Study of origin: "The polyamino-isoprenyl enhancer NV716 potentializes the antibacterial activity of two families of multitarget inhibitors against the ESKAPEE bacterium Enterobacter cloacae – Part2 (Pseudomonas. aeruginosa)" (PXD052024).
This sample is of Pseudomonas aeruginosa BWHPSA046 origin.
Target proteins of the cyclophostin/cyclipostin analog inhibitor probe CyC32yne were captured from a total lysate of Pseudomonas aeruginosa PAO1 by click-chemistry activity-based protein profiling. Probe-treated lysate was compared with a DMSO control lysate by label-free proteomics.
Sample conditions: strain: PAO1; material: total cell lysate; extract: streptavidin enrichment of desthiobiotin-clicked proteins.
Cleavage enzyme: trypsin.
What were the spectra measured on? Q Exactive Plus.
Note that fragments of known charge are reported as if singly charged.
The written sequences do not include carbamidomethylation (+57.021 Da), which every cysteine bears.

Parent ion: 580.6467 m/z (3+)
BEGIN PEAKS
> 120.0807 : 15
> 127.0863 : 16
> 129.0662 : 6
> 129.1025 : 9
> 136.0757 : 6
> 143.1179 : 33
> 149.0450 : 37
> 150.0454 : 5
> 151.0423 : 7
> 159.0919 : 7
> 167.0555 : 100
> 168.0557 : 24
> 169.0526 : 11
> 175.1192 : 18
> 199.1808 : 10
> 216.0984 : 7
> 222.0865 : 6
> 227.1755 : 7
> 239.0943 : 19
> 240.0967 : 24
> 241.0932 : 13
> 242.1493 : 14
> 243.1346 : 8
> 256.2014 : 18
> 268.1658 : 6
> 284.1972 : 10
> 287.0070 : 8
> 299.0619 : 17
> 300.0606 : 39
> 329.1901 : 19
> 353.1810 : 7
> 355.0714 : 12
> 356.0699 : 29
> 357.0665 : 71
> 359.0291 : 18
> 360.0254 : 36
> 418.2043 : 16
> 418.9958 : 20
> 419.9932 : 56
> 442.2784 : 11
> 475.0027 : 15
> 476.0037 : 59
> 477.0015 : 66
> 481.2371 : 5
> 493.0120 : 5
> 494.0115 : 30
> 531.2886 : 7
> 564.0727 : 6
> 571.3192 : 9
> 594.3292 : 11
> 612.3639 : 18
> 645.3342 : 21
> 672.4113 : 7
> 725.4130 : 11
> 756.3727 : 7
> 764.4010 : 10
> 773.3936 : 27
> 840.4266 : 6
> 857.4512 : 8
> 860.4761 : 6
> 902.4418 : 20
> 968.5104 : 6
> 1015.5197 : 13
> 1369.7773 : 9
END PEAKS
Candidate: EQLQILLEQNINER (99%)
Theoretical neutral mass: 1738.9214 Da | Cleavages seen: 7 of 13 | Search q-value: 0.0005 | Measured neutral mass: 1738.918 Da | Order not shown by the fragments: E1-L6, N12-E13
Annotated peaks: y1 175.1192, b2-H2O 240.0967, b3-H2O 353.1810, y3 418.2043, b4-H2O 481.2371, y4 531.2886, b5-H2O 594.3292, y5 645.3342, b6 725.4130, y6-NH3 756.3727, y6 773.3936, y7 902.4418, y8 1015.5197